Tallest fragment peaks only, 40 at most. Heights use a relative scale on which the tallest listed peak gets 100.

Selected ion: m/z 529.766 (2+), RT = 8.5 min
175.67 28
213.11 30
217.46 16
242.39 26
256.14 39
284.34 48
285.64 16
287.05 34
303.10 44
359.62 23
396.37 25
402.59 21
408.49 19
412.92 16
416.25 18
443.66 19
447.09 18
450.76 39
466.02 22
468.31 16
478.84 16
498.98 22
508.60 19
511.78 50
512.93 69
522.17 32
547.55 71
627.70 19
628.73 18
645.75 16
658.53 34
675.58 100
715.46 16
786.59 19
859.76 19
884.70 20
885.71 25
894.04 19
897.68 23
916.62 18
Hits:
* AALQQDEQR (99%)
PTMs: none
Molecular formula: C42H71N15O17
Intensity explained: 27%
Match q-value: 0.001
Source protein: Secreted protein (SLIV_27025, A0ABN4E7D2)
Position in protein: 203-211
Taxon: Streptomyces lividans
Measured neutral mass: 1057.517 Da
Order taken from the database: E7-Q8
Ions assigned:
175.67 28 n/a
213.11 30 n/a
217.46 16 n/a
242.39 26 n/a
256.14 39 b3
284.34 48 n/a
285.64 16 n/a
287.05 34 n/a
303.10 44 n/a
359.62 23 n/a
396.37 25 n/a
402.59 21 y6++
408.49 19 n/a
412.92 16 n/a
416.25 18 n/a
443.66 19 n/a
447.09 18 n/a
450.76 39 n/a
466.02 22 n/a
468.31 16 n/a
478.84 16 n/a
498.98 22 n/a
508.60 19 n/a
511.78 50 n/a
512.93 69 n/a
522.17 32 n/a
547.55 71 y4
627.70 19 b6
628.73 18 n/a
645.75 16 n/a
658.53 34 n/a
675.58 100 y5
715.46 16 n/a
786.59 19 y6-NH3
859.76 19 n/a
884.70 20 b8
885.71 25 n/a
894.04 19 n/a
897.68 23 n/a
916.62 18 y7

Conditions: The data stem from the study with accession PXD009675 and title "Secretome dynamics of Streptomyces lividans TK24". The biological source of the sample is Streptomyces lividans TK24. Sample conditions: strain: TK24; material: culture supernatant (secretome); medium: minimal medium; time: late-log exponential phase; method: in-solution digestion. Proteolytic enzyme: trypsin. Fragmentation used: CID. The fragment scans are low resolution (about ±0.5 m/z).